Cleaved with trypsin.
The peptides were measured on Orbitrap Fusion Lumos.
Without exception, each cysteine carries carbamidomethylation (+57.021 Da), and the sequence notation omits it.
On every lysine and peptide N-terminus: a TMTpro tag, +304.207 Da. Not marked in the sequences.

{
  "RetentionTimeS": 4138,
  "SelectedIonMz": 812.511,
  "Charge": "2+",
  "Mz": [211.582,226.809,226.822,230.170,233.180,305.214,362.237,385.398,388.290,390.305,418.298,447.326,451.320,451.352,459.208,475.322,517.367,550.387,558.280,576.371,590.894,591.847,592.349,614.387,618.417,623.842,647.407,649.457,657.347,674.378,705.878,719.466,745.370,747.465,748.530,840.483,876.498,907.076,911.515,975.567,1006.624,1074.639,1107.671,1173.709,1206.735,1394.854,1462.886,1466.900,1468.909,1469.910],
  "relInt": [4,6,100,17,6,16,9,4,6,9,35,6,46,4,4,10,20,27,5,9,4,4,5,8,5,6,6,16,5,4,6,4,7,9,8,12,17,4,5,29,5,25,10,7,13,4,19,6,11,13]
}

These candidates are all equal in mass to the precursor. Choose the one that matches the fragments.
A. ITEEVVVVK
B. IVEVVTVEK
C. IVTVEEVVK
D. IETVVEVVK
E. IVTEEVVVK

Select E (IVTEEVVVK).

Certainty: 0.99
Annotated peaks: y1 451.320 | b1 418.298 | b6 975.567 | y2 550.387 | b7 1074.639 | b2 517.367 | b5 876.498 | cleaved tag 305.214 | y3 649.457 | y8 1206.735 | y7 1107.671 | a1 390.305 | b4 747.465 | y4 748.530 | b8 1173.709 | b3 618.417 | y6 1006.624 | int(VTEE) 459.208 | a4 719.466